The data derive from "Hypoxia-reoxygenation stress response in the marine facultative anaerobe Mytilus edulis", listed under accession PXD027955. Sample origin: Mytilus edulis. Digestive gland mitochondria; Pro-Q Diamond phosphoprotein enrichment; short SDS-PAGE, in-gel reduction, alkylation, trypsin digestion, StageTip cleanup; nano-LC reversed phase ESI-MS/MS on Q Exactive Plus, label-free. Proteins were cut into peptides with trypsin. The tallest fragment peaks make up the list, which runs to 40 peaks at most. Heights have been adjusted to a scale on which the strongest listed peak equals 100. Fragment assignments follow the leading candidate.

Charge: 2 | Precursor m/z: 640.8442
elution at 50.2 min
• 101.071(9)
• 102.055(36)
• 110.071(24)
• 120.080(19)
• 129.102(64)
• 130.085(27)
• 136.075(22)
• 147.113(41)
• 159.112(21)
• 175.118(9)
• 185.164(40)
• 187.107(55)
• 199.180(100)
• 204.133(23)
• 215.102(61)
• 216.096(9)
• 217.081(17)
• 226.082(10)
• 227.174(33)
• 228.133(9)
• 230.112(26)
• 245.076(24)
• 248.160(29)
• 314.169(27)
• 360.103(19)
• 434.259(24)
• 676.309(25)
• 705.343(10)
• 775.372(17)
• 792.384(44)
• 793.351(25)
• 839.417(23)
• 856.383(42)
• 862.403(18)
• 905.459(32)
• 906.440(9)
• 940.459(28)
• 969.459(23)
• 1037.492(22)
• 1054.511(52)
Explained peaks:
m/z 147.113: y1 +K
m/z 248.160: y2 +T
m/z 434.259: y4 +SV
m/z 839.417: y7 +NQY
m/z 940.459: y8 +T
m/z 1054.511: y9 +N
m/z 227.174: b2 +IL
m/z 129.102: y1-H2O
m/z 130.085: y1-NH3
m/z 1037.492: y9-NH3
m/z 199.180: a2
m/z 101.071: immonium Q
m/z 136.075: immonium Y
Plausible peptides:
1) ILNTNQYSVTK: 99%
Modifications: none
Precursor mass error: -2.6 ppm
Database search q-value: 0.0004
From protein: Endoplasmic reticulum-Golgi intermediate compartment protein 3 (MEDL_3341, A0A8S3PXU0)
Taxon: Mytilus edulis
Residues whose order the peaks leave open: N5-Y7, S8-V9